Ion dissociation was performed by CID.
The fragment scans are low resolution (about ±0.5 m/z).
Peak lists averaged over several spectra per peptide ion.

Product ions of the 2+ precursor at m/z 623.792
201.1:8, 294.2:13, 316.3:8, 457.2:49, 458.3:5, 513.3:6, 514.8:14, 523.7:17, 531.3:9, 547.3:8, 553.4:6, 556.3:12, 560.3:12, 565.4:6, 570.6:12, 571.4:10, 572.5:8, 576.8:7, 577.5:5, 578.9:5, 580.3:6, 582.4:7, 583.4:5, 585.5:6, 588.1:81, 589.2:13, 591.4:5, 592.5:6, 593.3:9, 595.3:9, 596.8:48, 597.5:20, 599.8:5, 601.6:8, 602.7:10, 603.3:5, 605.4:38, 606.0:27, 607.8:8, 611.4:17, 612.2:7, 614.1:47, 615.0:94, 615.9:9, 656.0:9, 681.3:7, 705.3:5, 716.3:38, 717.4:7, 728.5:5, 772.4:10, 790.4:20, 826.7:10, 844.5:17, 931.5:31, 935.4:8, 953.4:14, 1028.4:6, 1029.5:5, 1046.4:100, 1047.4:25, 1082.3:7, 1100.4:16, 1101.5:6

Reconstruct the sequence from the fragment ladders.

The precursor's neutral mass is 1245.569 Da, given m/z 623.792 and charge 2+.

Beginning at water plus a proton (19.018), read the y ions from the C-terminus:
y2 294.2: +275.2 = tentatively F + K/Q, or K/Q + M(+15.99), order unknown
y3 457.2: +163.0 = Y
y4 556.3: +99.1 = V
y? 716.3: +160.0 = tentatively C + G, order unknown
y? 844.5: +128.2 = K/Q
y? 931.5: +87.0 = S
y? 1046.4: +114.9 = D
MH+ - last y ion: 200.2 = tentatively A + E, or C + P, or L/I + S, or T + V, order unknown

b series, N-terminal residue first, counted from a proton (1.007):
b2 201.1: +200.1 = tentatively A + E, or C + P, or L/I + S, or T + V, order unknown
b? 531.3: +330.2 = a gap of unknown composition
b? 790.4: +259.1 = tentatively C + R, or K/Q + M, order unknown
b? 953.4: +163.0 = Y
b? 1100.4: +147.0 = F
Last b ion to MH+ minus water: 128.2 = K/Q

What the steps support is <gap 200.1>DS(K/Q)<gap 160.0>VYF(K/Q); they leave the rest open.

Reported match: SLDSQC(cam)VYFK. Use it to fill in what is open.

The gap of 200.1 is SL, calculated 200.116.
The gap of 160.0 is C(cam), calculated 160.031.
The whole peptide comes to 1245.570 Da, against 1245.569 measured.

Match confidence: very strong, 99%
Annotated peaks: 1046.4 [y8], 615.0 [p-H2O++], 457.2 [y3], 716.3 [y5], 931.5 [y7], 1047.4 [y8 13C], 790.4 [b7], 844.5 [y6], 523.7 [y8++], 1100.4 [b9], 953.4 [b8], 514.8 [y8-H2O++], 294.2 [y2], 556.3 [y4], 772.4 [b7-H2O], 531.3 [b5], 935.4 [b8-H2O], 201.1 [b2], 717.4 [y5 13C], 1101.5 [b9 13C], 513.3 [b5-H2O], 1028.4 [y8-H2O], 580.3 [y9++], 458.3 [y3 13C]